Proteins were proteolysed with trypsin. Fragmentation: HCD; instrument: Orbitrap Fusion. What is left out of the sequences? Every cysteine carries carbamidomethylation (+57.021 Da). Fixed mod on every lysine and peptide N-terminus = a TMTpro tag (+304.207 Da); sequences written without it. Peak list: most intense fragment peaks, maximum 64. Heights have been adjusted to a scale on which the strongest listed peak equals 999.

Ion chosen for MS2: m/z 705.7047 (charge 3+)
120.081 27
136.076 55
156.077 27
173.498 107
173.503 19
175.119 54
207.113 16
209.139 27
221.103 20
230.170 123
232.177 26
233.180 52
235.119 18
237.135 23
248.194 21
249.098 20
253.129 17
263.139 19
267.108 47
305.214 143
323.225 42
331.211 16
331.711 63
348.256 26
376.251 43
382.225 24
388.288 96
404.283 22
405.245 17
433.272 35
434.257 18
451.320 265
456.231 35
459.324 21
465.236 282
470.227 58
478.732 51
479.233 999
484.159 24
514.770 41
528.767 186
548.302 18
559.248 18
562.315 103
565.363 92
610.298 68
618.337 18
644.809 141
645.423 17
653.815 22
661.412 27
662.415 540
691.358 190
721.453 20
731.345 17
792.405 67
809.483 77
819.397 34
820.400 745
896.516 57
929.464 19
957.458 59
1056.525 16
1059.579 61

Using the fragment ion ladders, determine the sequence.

Precursor m/z 705.7047, charge 3+, neutral mass 2114.092 Da.

y ions in order from the C-terminus, measured from water plus a proton (19.018):
y1 451.320: +432.302 = K(+304.21)
y2 565.363: +114.043 = N
y3 662.415: +97.052 = P
y4 809.483: +147.068 = F
y5 896.516: +87.033 = S
y6 1059.579: +163.063 = Y
Between the last y ion and the whole peptide (MH+): 1055.52 = a gap of unknown composition

b ladder (N-terminus first), start = proton (1.007):
b1 376.251: +375.244 = A with the terminal +304.21
b2 433.272: +57.021 = G
b3 562.315: +129.043 = E
b4 691.358: +129.043 = E
b5 820.400: +129.042 = E
b6 957.458: +137.058 = H
b7 1056.525: +99.067 = V

We match the spectrum to AGEEEHVYSFPNK, calculated mass 2114.093 Da.

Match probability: 99%
Matched peaks: 479.233 -> b6++ | 820.400 -> b5+ | 662.415 -> y3+ | 451.320 -> y1+ | 691.358 -> b4+ | 528.767 -> b7++ | 305.214 -> cleaved tag | 644.809 -> b9-H2O++ | 562.315 -> b3+ | 565.363 -> y2+ | 809.483 -> y4+ | 610.298 -> b8++ | 792.405 -> a5+ | 331.711 -> y3++ | 1059.579 -> y6+ | 957.458 -> b6+ | 470.227 -> b6-H2O++ | 896.516 -> y5+ | 136.076 -> imm. Y | 267.108 -> internal EH | 376.251 -> b1+ | 433.272 -> b2+ | 209.139 -> internal HV-CO | 120.081 -> imm. F | 348.256 -> a1+ | 237.135 -> internal HV | 653.815 -> b9++ | 249.098 -> internal EH-H2O | 929.464 -> a6+ | 263.139 -> internal VY | 405.245 -> y4++ | 1056.525 -> b7+